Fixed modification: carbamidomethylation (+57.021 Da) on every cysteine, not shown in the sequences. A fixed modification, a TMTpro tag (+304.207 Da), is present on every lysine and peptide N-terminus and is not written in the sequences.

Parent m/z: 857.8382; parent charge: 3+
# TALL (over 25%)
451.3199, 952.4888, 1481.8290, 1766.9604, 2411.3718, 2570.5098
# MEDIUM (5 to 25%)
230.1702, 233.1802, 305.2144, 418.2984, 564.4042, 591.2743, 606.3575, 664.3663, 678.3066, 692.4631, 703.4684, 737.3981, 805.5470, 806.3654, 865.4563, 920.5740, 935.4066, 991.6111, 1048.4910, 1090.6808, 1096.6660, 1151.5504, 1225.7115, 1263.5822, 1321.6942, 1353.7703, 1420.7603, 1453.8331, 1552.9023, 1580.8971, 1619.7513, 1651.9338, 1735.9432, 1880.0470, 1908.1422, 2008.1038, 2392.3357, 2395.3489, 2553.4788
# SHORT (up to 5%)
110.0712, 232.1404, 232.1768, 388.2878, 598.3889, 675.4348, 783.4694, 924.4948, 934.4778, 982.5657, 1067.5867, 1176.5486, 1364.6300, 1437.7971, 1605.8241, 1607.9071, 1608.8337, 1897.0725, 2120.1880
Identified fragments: y1 +K = 451.3199 | y2 +L = 564.4042 | y3 +Q = 692.4631 | y4 +L = 805.5470 | y5 +D = 920.5740 | y6 +A = 991.6111 | y7 +V = 1090.6808 | y11 = 1908.1422 | b1 +L = 418.2984 | b3 +MD = 664.3663 | b4 +K = 1096.6660 | b5 +E = 1225.7115 | b6 +Q = 1353.7703 | b7 +Q = 1481.8290 | b8 +V = 1580.8971 | b9 +A = 1651.9338 | b10 +D = 1766.9604 | b11 +L = 1880.0470 | b12 +Q = 2008.1038 | y3-NH3 = 675.4348 | a7 = 1453.8331 | a8 = 1552.9023 | cleaved tag = 305.2144
Candidate peptides:
#1 LMDKEQQVADLQLK (secure)
Modified residues: only the fixed ones | Matched intensity: 40% | Measured neutral mass: 2570.493 Da

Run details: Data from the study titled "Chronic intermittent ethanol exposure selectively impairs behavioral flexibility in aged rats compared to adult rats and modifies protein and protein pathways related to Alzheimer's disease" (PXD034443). Taxon: Rattus norvegicus. Cleaved with trypsin. These spectra were measured on Q Exactive HF.